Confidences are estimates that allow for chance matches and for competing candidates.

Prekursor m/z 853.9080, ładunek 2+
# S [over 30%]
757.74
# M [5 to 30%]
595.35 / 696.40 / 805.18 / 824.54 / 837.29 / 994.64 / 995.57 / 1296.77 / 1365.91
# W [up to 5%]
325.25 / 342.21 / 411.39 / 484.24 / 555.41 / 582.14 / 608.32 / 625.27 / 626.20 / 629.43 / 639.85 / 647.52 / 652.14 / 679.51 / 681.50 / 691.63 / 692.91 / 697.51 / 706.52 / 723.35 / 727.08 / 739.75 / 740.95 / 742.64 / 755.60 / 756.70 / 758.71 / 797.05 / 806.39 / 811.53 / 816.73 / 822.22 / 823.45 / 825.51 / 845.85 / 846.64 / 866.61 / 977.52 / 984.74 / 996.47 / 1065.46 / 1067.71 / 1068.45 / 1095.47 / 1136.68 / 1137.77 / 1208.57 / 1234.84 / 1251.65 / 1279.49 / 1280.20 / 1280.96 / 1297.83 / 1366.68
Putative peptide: NNLNDAAGLTQIAS(ph)PK (very strong, 99%)
Chemical formula: C68H116N21O28P
Calculated monoisotopic mass: 1705.8036 Da
Precursor mass error: -1.3 ppm
Share of listed intensity explained: 30%
Source protein: Auxin response factor 2 (ARF2, Q94JM3)
Protein's organism: Arabidopsis thaliana
Order not shown by the fragments: N2-N4, G8-L9, I12-A13, S14-K16
Peak assignments: y3 (411.39), y5 (595.35), y6 (723.35), y7 (824.54), y9 (994.64), y11 (1136.68), y12 (1251.65), y15^2 (797.05), b10 (984.74), b13 (1296.77), y9-NH3 (977.52), b7-NH3 (696.40), b9-NH3 (866.61), precursor-H3PO4^2 (805.18), b7-NH3 iso1 (697.51), y7 iso1 (825.51), y9 iso1 (995.57), y11 iso1 (1137.77), b13 iso1 (1297.83)

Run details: The sample was taken from Arabidopsis thaliana. Spectra were acquired on LTQ Orbitrap. Low-resolution MS/MS; allow 0.5 m/z on fragment masses.